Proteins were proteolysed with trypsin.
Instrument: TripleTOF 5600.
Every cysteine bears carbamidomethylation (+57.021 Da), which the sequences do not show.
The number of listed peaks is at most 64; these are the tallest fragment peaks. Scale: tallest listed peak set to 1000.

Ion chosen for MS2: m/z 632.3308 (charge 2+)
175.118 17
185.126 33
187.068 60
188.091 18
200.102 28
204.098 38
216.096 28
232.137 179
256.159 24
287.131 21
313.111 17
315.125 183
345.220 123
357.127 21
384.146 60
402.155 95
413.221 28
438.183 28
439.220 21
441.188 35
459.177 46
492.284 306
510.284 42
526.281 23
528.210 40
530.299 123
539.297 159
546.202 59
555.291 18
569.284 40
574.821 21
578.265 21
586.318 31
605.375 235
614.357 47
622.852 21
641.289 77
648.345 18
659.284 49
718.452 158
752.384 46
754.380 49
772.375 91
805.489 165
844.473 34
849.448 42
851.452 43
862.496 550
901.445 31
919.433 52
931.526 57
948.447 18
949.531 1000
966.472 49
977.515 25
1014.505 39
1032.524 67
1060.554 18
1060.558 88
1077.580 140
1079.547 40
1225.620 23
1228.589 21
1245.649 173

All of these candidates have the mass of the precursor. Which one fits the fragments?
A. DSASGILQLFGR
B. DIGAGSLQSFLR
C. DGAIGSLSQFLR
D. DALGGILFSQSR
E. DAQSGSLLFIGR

E, namely DAQSGSLLFIGR. Ion matches (b and y): 6 for A, 2 for B, 2 for C, 5 for D and 21 for E.

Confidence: near certain
Annotation: 175.118 = y1 | 187.068 = b2 | 200.102 = internal AQ | 216.096 = internal QS | 232.137 = y2 | 287.131 = a3 | 315.125 = b3 | 345.220 = y3 | 384.146 = b4-H2O | 402.155 = b4 | 459.177 = b5 | 492.284 = y4 | 528.210 = b6-H2O | 530.299 = y10-H2O^2+ | 539.297 = y10^2+ | 546.202 = b6 | 574.821 = y11^2+ | 605.375 = y5 | 641.289 = b7-H2O | 659.284 = b7 | 718.452 = y6 | 754.380 = b8-H2O | 772.375 = b8 | 805.489 = y7 | 844.473 = y8-H2O | 862.496 = y8 | 901.445 = b9-H2O | 919.433 = b9 | 931.526 = y9-H2O | 949.531 = y9 | 1014.505 = b10-H2O | 1032.524 = b10 | 1060.558 = y10-NH3 | 1077.580 = y10